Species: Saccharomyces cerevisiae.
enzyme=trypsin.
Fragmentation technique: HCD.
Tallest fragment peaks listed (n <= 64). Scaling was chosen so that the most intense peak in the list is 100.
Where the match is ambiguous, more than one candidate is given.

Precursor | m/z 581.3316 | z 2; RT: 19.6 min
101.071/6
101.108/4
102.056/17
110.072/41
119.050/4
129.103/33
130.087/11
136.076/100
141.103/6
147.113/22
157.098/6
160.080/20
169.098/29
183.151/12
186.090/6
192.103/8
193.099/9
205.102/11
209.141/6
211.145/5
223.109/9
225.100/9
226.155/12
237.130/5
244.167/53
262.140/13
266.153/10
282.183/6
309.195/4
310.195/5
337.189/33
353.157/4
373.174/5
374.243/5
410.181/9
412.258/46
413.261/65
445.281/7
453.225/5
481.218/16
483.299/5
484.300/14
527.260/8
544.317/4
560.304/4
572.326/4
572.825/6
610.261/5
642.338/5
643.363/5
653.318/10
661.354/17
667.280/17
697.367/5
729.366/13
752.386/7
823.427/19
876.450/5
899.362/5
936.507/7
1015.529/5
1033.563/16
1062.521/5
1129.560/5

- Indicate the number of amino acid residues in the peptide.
  10 residues long.

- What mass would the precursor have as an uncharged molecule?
  1160.649 Da, where the mass equals 2 times (m/z − 1.00728).

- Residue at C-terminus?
  Lysine, K.

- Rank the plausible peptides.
  KPIAVYVEDK [99%]

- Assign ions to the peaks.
  101.11: a1
102.06: imm(E)
129.10: y1-H2O
130.09: y1-NH3
136.08: imm(Y)
147.11: y1
226.16: b2
262.14: y2
282.18: PIA internal
373.17: y3-H2O
544.32: PIAVY internal
572.33: precursor-H2O^2
572.83: precursor-NH3^2
653.32: y5
752.39: y6
823.43: y7
936.51: y8
1033.56: y9

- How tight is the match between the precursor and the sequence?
  The error is +3.9 ppm, given a calculated m/z of 581.3293.

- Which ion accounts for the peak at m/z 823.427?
  The peak at m/z 823.427 is assigned to y7, which represents the last 7 residues (AVYVEDK), charge 1+.